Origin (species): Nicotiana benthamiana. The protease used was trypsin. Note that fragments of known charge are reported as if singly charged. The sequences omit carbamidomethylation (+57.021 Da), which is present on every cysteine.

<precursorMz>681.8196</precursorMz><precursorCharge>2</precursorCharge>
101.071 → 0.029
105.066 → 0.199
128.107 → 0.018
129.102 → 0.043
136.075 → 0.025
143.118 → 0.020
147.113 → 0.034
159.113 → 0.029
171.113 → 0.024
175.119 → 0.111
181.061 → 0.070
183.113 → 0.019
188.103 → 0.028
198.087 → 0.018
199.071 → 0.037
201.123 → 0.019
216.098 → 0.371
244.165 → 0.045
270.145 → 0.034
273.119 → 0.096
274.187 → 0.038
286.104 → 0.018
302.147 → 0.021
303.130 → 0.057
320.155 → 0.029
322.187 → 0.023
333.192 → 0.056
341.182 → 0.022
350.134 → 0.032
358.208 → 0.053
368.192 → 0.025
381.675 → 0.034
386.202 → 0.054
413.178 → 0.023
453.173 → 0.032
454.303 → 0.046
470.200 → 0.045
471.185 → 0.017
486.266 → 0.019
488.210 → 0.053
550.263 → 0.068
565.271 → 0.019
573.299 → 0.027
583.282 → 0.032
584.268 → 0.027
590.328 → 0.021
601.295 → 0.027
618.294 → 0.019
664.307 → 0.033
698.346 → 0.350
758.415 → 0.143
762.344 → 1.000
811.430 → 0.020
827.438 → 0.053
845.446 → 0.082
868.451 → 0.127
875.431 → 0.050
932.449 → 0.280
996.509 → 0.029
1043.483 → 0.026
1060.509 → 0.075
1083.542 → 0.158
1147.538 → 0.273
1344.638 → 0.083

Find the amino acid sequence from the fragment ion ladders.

In neutral form, the 2+ precursor at m/z 681.8196 has a mass of 1361.625 Da.

y series, read from the C-terminus, beginning at water plus a proton (19.018):
y1 175.119: +156.101 = R
y2 274.187: +99.068 = V
y4 550.263: +276.076 = a gap that could be E + M(+15.99)
y6 762.344: +212.081 = a gap that could be D + P
y7 875.431: +113.087 = L/I
y8 932.449: +57.018 = G
y9 1060.509: +128.060 = Q
y10 1147.538: +87.029 = S
Spacing between the final y ion and MH+: 215.09 = a gap that could be N + T, or Q + S

For the b series, read from the N-terminus and start from a proton (1.007):
b2 216.098: +215.091 = a gap that could be N + T, or Q + S
b3 303.130: +87.032 = S
b5 488.210: +185.080 = a gap that could be A + N, or G + Q
b6 601.295: +113.085 = L/I
b7 698.346: +97.051 = P

The complement of y 550.263 lies 115.03 from b 698.346: D

Sequence with mass gaps: <215.091>SQGLPD<276.076>VR. Read L as L or I.

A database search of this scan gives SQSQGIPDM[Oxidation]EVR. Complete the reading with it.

SQ weighs 215.091, for the gap of 215.091.
M[Oxidation]E weighs 276.078, for the gap of 276.076.
Peptide mass: 1361.625 Da (calculated).

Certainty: secure
Fragment annotation: 101.071: Q immonium; 143.118: internal-GI-CO; 171.113: internal-GI; 175.119: y1; 188.103: a2; 198.087: b2-H2O; 199.071: b2-NH3; 216.098: b2; 273.119: internal-SQG; 274.187: y2; 286.104: b3-NH3; 303.130: b3; 381.675: y6++; 386.202: y3-NH3; 413.178: b4-H2O; 470.200: b5-H2O; 471.185: b5-NH3; 486.266: y4-CH4SO; 488.210: b5; 550.263: y4; 565.271: y10-H2O++; 573.299: a6; 583.282: b6-H2O; 584.268: b6-NH3; 601.295: b6; 698.346: b7; 762.344: y6; 811.430: y7-CH4SO; 868.451: y8-CH4SO; 875.431: y7; 932.449: y8; 996.509: y9-CH4SO; 1043.483: y9-NH3; 1060.509: y9; 1083.542: y10-CH4SO; 1147.538: y10